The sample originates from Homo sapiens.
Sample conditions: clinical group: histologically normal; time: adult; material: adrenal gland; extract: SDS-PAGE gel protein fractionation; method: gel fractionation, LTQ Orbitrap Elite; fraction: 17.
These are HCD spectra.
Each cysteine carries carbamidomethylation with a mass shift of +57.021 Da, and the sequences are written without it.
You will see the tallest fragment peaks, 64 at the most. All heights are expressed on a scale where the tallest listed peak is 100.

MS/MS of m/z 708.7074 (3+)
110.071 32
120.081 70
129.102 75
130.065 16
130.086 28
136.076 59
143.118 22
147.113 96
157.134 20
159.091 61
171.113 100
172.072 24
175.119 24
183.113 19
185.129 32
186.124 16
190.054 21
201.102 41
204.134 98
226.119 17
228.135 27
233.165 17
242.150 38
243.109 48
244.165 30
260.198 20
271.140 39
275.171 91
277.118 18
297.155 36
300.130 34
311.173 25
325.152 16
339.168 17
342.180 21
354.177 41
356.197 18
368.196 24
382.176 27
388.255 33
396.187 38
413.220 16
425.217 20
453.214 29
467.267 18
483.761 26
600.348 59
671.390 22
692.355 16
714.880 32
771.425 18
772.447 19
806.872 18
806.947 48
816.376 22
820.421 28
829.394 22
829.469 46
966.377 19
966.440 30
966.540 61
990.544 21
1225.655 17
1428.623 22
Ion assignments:
| m/z | ion |
|---|---|
| 110.071 | imm H |
| 120.081 | imm F |
| 129.102 | y1-H2O |
| 130.086 | y1-NH3 |
| 143.118 | a2 |
| 147.113 | y1 |
| 171.113 | b2 |
| 186.124 | y2-H2O |
| 204.134 | y2 |
| 228.135 | internal-GVA |
| 242.150 | b3 |
| 243.109 | internal-GAN |
| 271.140 | internal-NGV |
| 275.171 | y3 |
| 300.130 | internal-GANG |
| 339.168 | b4-NH3 |
| 342.180 | internal-ANGV |
| 356.197 | b4 |
| 388.255 | y4 |
| 396.187 | b5-NH3 |
Best hit: IGANGVAIFESVHGTAPDIAGK, probability 90%
Molecular formula: C94H150N26O30
Mass error: -0.4 ppm
Intensity explained: 44%
Protein match: Isocitrate dehydrogenase [NAD] subunit alpha, mitochondrial (IDH3A, P50213)
Location: 278-299
Observed mass: 2123.100 Da
Residues whose order the peaks leave open: I1-G2, G5-D18